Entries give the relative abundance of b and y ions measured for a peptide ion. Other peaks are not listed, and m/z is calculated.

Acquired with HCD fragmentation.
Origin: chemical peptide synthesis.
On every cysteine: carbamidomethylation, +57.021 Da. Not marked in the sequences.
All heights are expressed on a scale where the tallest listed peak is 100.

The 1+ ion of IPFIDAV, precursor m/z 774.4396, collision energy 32
```text
189.123 5 (y2+);
211.144 39 (b2+);
304.150 4 (y3+);
358.213 100 (b3+);
417.234 4 (y4+);
471.297 19 (b4+);
564.303 2 (y5+);
586.324 32 (b5+);
657.361 14 (b6+);
661.356 22 (y6+)
```

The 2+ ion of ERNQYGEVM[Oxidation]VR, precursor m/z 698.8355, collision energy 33
```text
175.119 100 (y1+);
274.187 22 (y2+);
286.151 33 (b2+);
400.194 22 (b3+);
421.223 5 (y3+);
439.194 6 (b7++);
488.728 10 (b8++);
520.291 36 (y4+);
528.253 11 (b4+);
562.245 14 (b9++);
634.314 98 (y10++);
691.316 62 (b5+);
706.355 38 (y6+);
748.337 15 (b6+);
869.419 27 (y7+);
877.380 79 (b7+);
976.448 51 (b8+);
997.477 9 (y8+);
1111.520 23 (y9+);
1123.484 20 (b9+);
1222.552 7 (b10+)
```

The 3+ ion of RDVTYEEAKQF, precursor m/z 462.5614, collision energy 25
```text
166.086 18 (y1+);
236.629 3 (b4++);
272.135 4 (b2+);
294.145 15 (y2+);
371.204 19 (b3+);
382.682 2 (b6++);
422.240 14 (y3+);
457.716 2 (y7++);
472.251 100 (b4+);
493.277 25 (y4+);
610.799 15 (b10++);
622.320 35 (y5+);
635.315 72 (b5+);
751.362 21 (y6+);
764.357 24 (b6+);
893.400 3 (b7+);
914.425 5 (y7+);
964.437 4 (b8+);
1092.532 5 (b9+)
```

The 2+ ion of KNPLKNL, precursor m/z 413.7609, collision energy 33
```text
132.102 17 (y1+);
243.145 44 (b2+);
246.145 17 (y2+);
340.198 17 (b3+);
348.214 6 (b6++);
374.240 83 (y3+);
453.282 72 (b4+);
581.377 33 (b5+);
584.377 100 (y5+);
698.420 17 (y6+)
```

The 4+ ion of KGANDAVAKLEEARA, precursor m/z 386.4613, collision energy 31
```text
186.124 3 (b2+);
243.619 4 (b5++);
246.156 4 (y2+);
257.161 6 (b3+);
317.193 21 (y3+);
329.526 1 (y9+++);
371.204 14 (b4+);
408.732 48 (y7++);
444.251 54 (y8++);
446.236 18 (y4+);
484.780 1 (b10++);
486.231 100 (b5+);
493.785 35 (y9++);
529.304 5 (y10++);
557.268 22 (b6+);
575.278 53 (y5+);
688.362 100 (y6+);
816.457 15 (y7+);
887.495 6 (y8+)
```

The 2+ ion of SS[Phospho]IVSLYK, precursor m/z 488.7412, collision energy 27
```text
147.113 21 (y1+);
255.038 10 (b2+);
305.184 2 (y5++);
310.176 25 (y2+);
361.726 1 (y6++);
368.122 2 (b3+);
423.260 8 (y3+);
467.190 1 (b4+);
510.292 68 (y4+);
609.361 100 (y5+);
722.445 20 (y6+);
889.443 3 (y7+)
```

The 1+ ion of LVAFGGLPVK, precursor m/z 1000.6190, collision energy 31
```text
147.113 14 (y1+);
213.160 7 (b2+);
246.181 5 (y2+);
284.197 11 (b3+);
343.234 100 (y3+);
456.318 11 (y4+);
488.287 3 (b5+);
513.340 7 (y5+);
545.308 23 (b6+);
570.361 14 (y6+);
658.392 12 (b7+);
717.429 13 (y7+);
755.445 3 (b8+);
788.466 14 (y8+);
887.535 3 (y9+)
```

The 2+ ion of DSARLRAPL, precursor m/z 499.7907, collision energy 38
```text
132.102 2 (y1+);
203.066 12 (b2+);
229.155 64 (y2+);
300.192 7 (y3+);
350.198 36 (b6++);
363.243 1 (y6++);
398.761 5 (y7++);
430.204 6 (b4+);
434.243 5 (b8++);
442.277 100 (y8++);
456.293 12 (y4+);
543.289 2 (b5+);
569.377 20 (y5+)
```

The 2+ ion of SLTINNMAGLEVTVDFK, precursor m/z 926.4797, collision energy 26
```text
302.171 50 (b3+);
409.208 50 (y3+);
609.324 67 (y5+);
826.422 33 (y15++);
837.435 33 (y7+);
1007.541 83 (y9+);
1078.578 100 (y10+);
1209.618 50 (y11+);
1323.661 33 (y12+);
1437.704 50 (y13+)
```

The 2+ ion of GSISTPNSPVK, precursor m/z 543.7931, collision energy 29
```text
145.061 9 (b2+);
147.113 9 (y1+);
258.145 2 (b3+);
321.184 5 (y6++);
343.234 9 (y3+);
345.177 4 (b4+);
371.708 6 (y7++);
430.266 6 (y4+);
446.225 7 (b5+);
544.309 20 (y5+);
641.362 100 (y6+);
742.409 100 (y7+);
942.525 7 (y9+)
```

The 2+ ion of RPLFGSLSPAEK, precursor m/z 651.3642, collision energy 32
```text
147.113 48 (y1+);
254.161 3 (b2+);
276.155 34 (y2+);
347.193 7 (y3+);
367.245 3 (b3+);
386.229 2 (b7++);
429.745 14 (b8++);
444.245 75 (y4+);
478.272 11 (b9++);
513.790 7 (b10++);
514.314 4 (b4+);
531.277 12 (y5+);
571.335 3 (b5+);
573.314 2 (y11++);
578.311 4 (b11++);
644.361 2 (y6+);
658.367 10 (b6+);
771.451 24 (b7+);
788.415 3 (y8+);
858.483 100 (b8+);
935.483 3 (y9+);
955.536 1 (b9+);
1026.573 41 (b10+);
1048.567 2 (y10+);
1145.620 10 (y11+);
1155.616 46 (b11+)
```